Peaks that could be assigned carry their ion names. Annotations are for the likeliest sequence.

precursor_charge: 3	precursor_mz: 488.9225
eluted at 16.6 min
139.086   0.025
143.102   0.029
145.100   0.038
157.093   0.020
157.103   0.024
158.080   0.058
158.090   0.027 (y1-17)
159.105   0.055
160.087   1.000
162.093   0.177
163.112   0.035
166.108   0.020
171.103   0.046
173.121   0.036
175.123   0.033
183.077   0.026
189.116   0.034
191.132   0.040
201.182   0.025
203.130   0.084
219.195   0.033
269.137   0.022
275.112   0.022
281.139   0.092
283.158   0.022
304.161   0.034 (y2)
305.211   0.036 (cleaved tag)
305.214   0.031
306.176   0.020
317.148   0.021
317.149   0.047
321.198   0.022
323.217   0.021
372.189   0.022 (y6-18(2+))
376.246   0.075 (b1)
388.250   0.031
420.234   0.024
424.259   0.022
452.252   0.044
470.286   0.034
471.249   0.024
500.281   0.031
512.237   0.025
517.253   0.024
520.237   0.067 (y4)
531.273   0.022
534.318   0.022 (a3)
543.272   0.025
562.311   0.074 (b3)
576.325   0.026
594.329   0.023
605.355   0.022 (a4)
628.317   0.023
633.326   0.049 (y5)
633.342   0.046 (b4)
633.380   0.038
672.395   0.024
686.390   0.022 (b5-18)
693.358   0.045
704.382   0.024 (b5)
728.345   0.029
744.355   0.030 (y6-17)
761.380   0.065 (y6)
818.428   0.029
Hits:
- [iTRAQ8plex]-AEGAAQLSEER, probability 99%
Mods: an iTRAQ 8-plex tag on the N-terminus | Molecular formula: C53[13C]7H101N18[15N]O23 | Matched intensity: 19% | Bond coverage: 7 of 10 | Source protein: Bcl-2-like protein 13 (Bcl2l13, P59017) | Position in protein: 370-380

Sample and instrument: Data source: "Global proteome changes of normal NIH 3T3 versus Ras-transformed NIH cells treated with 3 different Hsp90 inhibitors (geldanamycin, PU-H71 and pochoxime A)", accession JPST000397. The sample was sourced from Mus musculus. Conditions of this sample: material: cultured fibroblast cells; time: 24 h treatment; medium: DMEM with 10% fetal bovine serum; mixed in run: normal NIH-3T3 and Ras-transformed NIH-3T3 cells treated with vehicle (DMSO), geldanamycin, PU-H71 or pochoxime A. Digest: trypsin. Measurements were performed with TripleTOF 5600 as the instrument.